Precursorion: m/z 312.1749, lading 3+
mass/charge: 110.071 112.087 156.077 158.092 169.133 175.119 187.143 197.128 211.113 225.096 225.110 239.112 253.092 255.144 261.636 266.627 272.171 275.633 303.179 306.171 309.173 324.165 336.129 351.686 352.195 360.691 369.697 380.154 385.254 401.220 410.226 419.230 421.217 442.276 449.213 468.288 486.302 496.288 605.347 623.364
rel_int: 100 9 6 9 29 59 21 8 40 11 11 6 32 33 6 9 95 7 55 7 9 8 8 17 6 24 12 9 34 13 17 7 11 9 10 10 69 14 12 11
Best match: PVDHTLPR
Probability correct: 99%
Modified residues: none | Formula: C41H67N13O12 | Calculated monoisotopic mass: 933.5032 Da | Share of listed intensity explained: 82% | Bond coverage: 7 of 7 | Stretches of unproven order: none
Matched peaks:
175.119	y1
272.171	y2
385.254	y3
486.302	y4
623.364	y5
369.697	y6++
419.230	y7++
197.128	b2
449.213	b4
225.110	b4++
275.633	b5++
158.092	y1-NH3
255.144	y2-NH3
468.288	y4-H2O
605.347	y5-H2O
303.179	y5-H2O++
360.691	y6-H2O++
410.226	y7-H2O++
266.627	b5-H2O++
169.133	a2
421.217	a4
306.171	p-H2O+++
225.096	int(DH-CO)
239.112	int(HT)
253.092	int(DH)
352.195	int(HTL)
110.071	Imm-H
112.087	Imm-R-NH3

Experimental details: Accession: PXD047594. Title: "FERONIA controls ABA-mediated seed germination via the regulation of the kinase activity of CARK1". The sample analysed here came from Arabidopsis thaliana. Recorded for this sample: material: immunoprecipitated protein; extract: immunoprecipitation, tryptic digest. Protease for the digest: trypsin. Instrument and fragmentation method: Q Exactive HF, HCD.